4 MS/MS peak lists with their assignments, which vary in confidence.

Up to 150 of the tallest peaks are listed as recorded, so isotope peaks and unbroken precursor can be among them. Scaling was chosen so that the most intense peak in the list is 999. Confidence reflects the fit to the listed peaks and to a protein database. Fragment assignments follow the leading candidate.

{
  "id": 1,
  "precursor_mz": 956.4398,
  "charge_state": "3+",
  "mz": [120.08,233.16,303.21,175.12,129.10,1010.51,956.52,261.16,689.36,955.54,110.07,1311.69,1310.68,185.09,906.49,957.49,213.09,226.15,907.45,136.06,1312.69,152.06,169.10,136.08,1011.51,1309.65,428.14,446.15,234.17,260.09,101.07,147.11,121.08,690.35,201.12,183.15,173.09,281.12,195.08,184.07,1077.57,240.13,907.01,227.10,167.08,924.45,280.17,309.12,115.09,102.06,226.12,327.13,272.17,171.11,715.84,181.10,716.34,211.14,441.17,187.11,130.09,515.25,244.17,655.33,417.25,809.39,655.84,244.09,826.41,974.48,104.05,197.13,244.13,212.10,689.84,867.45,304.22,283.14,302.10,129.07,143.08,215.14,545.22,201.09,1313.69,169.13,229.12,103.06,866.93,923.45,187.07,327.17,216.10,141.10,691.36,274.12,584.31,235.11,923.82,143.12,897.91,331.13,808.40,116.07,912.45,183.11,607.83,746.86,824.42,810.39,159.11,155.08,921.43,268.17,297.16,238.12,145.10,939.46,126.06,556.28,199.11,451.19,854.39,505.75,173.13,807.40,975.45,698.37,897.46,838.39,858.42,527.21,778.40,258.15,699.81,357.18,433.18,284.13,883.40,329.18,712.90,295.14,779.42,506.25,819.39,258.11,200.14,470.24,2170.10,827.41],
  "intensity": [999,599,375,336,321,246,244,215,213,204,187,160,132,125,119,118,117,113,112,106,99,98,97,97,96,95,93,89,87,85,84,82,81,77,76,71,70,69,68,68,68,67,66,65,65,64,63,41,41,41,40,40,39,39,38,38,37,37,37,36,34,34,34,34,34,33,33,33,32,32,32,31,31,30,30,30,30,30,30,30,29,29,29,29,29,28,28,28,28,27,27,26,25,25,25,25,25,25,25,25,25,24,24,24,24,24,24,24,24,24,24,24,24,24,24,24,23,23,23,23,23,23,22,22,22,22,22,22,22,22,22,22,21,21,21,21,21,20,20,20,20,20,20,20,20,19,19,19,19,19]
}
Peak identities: imm F (120.08) | a2 (233.16) | y2 (303.21) | y1 (175.12) | y9 (1010.51) | b2 (261.16) | y6 (689.36) | imm H (110.07) | int. PS (185.09) | y9 isotope (1011.51) | y12 (1309.65) | a2 isotope (234.17) | int. SGD (260.09) | imm F isotope (121.08) | int. DL-28 (201.12) | int. TA (173.09) | int. PS-18 (167.08) | int. PT-28 (171.11) | int. PT-18 (181.10) | int. PSSDK (515.25) | y12^2+ (655.33) | y7-17 (809.39) | int. GDA (244.09) | y7 (826.41) | int. LT-18 (197.13) | y4-18^2+ (244.13) | y13-98^2+ (689.84) | y2 isotope (304.22) | int. DAD (302.10) | int. LT (215.14) | int. DL (229.12) | int. DA (187.07) | y7-18 (808.40) | y7-17 isotope (810.39) | int. TA-18 (155.08) | int. TA-28 (145.10) | y10^2+ (556.28) | int. PT (199.11) | y9^2+ (505.75) | y9^2+ isotope (506.25)
Call: IFSGDADVVDLTASS[Phospho]PTTPSHPSSDKR (80%)

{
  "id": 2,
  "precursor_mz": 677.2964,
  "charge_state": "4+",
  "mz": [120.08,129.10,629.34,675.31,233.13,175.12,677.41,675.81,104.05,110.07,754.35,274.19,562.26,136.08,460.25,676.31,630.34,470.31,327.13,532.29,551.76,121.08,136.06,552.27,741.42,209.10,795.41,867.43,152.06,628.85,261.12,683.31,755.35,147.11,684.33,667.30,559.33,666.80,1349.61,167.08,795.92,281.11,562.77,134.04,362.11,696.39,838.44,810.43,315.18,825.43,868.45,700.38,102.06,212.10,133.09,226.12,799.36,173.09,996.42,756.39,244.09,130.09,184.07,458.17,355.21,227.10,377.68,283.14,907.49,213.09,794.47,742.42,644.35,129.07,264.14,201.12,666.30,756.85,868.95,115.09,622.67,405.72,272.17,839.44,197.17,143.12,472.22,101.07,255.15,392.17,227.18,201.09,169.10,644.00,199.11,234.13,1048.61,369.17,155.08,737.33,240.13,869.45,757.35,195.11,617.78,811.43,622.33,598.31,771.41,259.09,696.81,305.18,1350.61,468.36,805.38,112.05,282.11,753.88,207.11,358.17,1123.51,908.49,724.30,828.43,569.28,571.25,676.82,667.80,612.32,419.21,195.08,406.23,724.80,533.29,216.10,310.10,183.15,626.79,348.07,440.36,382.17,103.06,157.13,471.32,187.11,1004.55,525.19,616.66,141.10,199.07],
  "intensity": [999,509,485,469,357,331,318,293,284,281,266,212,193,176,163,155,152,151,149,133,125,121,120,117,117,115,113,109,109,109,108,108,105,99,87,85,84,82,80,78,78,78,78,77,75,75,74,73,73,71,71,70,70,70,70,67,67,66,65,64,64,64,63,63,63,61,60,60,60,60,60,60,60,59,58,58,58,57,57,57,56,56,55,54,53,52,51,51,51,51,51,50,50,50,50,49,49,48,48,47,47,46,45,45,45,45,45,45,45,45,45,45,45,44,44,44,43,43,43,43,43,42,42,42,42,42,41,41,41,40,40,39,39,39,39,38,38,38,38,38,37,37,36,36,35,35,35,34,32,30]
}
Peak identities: imm F (120.08) | y5 (629.34) | y1 (175.12) | imm M (104.05) | imm H (110.07) | imm Y (136.08) | y5 isotope (630.34) | y4 (532.29) | y10-17^2+ (551.76) | imm F isotope (121.08) | y10-17^2+ isotope (552.27) | y5^2+ (315.18) | y6 (700.38) | b9 (996.42) | y2 (272.17) | imm Q (101.07) | y2-17 (255.15) | int. AAP (240.13) | y7 (771.41) | b13-98^2+ (696.81) | a2 (207.11) | y5-17 (612.32) | y4 isotope (533.29)
Call: FSSASHNQHPMVS[Phospho]PSNM[Oxidation]AAPPYPR (70%); else FS[Phospho]SASHNQHPMVSPSNM[Oxidation]AAPPYPR (5%); else FSSASHNQHPMVSPS[Phospho]NM[Oxidation]AAPPYPR (5%)

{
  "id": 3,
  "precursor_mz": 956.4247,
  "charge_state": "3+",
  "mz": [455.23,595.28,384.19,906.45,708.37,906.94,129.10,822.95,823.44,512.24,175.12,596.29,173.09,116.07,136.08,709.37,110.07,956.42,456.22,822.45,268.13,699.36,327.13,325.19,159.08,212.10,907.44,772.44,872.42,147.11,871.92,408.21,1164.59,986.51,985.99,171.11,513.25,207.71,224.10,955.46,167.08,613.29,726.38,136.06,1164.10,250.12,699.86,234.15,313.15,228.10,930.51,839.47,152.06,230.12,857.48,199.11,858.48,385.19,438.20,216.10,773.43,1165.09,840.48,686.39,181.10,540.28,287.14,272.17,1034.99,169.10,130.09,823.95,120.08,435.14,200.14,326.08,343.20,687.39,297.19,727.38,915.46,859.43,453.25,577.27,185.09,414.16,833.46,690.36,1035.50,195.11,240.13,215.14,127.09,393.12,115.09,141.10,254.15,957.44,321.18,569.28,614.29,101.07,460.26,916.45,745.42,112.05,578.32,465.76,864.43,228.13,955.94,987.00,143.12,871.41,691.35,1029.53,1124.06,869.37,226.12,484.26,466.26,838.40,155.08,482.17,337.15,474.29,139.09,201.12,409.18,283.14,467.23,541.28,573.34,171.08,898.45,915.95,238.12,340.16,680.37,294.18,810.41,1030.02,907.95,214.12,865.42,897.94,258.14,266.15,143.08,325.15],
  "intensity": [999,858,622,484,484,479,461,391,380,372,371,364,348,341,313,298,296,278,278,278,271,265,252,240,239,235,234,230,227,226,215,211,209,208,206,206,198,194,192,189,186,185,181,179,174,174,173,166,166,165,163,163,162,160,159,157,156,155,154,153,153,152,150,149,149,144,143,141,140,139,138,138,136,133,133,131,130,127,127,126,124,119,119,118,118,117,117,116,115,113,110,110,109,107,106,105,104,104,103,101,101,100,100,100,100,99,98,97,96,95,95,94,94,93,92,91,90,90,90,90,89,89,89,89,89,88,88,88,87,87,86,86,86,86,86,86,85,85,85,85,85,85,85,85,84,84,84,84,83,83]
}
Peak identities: y1-18 (129.10) | y17-98^2+ (822.95) | y17-98^2+ isotope (823.44) | precursor^3+ (956.42) | b2 (159.08) | y1 (147.11) | y4 (408.21) | y20-98^2+ isotope (986.51) | y20-98^2+ (985.99) | y2 (234.15) | b3-98 (228.10) | y20^2+ (1034.99) | y1-17 (130.09) | y17-98^2+ 2nd isotope (823.95) | imm F (120.08) | b3 (326.08) | y20^2+ isotope (1035.50) | y3 (321.18) | y6 (578.32) | y20-98^2+ 2nd isotope (987.00) | y21-98^2+ (1029.53) | y14-98^2+ (680.37) | b4-98 (325.15)
Call: TGS[Phospho]PTSTSPNDPTSAGAIRS[Phospho]PFGLSSSK (55%); else TGS[Phospho]PTSTSPNDPTS[Phospho]AGAIRSPFGLSSSK (20%); else TGS[Phospho]PTSTSPNDPT[Phospho]SAGAIRSPFGLSSSK (5%)

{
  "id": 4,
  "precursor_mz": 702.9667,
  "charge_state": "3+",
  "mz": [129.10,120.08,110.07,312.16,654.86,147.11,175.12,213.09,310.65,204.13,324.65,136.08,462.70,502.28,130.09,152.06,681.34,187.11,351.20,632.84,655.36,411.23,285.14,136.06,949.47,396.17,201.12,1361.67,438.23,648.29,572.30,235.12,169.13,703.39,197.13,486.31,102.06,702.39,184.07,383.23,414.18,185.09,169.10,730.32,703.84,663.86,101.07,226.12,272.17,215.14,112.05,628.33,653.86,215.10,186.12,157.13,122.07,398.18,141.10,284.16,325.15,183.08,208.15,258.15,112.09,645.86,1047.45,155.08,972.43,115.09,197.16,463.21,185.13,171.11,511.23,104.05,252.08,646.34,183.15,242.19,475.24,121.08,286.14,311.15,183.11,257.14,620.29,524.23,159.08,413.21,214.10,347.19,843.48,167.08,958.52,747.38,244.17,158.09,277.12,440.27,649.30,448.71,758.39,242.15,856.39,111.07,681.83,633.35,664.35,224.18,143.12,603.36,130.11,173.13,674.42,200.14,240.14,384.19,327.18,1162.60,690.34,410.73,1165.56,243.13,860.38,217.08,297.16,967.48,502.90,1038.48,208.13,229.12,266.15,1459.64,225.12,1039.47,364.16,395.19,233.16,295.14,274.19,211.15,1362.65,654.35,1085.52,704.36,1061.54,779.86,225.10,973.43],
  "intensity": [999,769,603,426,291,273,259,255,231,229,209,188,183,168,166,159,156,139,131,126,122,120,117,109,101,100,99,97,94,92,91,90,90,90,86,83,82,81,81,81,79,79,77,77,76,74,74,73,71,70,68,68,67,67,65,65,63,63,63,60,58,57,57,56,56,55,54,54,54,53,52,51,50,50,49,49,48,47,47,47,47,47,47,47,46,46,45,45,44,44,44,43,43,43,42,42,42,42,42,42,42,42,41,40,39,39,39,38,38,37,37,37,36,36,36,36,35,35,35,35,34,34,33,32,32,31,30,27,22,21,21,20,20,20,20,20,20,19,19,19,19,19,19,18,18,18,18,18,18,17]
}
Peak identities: y1-18 (129.10) | imm F (120.08) | imm H (110.07) | y1 (147.11) | b5^2+ (324.65) | b7^2+ (462.70) | y1-17 (130.09) | b2 (285.14) | b3-18 (396.17) | b5 (648.29) | y5 (572.30) | imm E (102.06) | b3 (414.18) | imm Q (101.07) | b6^2+ (398.18) | b5^2+ isotope (325.15) | y2-18 (258.15) | y9-98 (972.43) | b7^2+ isotope (463.21) | b4 (511.23) | imm F isotope (121.08) | b2 isotope (286.14) | a2 (257.14) | a5 (620.29) | y3 (347.19) | b5 isotope (649.30) | imm H isotope (111.07) | y1-18 isotope (130.11) | int. PQA (297.16) | int. EPH (364.16) | y10-98 (1085.52)
Call: HFEPHFEISDES[Phospho]PQAEK (85%); else HFEPHFEIS[Phospho]DESPQAEK (15%)
Intensity explained: 36%
Backbone bonds with an ion: 9 of 16
Order taken from the database: H1-F2, I8-S12, P13-Q14, A15-E16

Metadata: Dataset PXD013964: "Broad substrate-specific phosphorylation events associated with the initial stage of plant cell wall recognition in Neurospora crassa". Organism(s): Neurospora crassa. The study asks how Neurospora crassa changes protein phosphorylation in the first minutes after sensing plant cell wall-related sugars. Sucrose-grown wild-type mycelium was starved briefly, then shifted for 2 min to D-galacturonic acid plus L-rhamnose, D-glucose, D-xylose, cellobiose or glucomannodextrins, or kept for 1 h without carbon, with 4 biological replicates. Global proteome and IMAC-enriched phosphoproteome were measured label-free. Protease: trypsin. Source instrument: Q Exactive.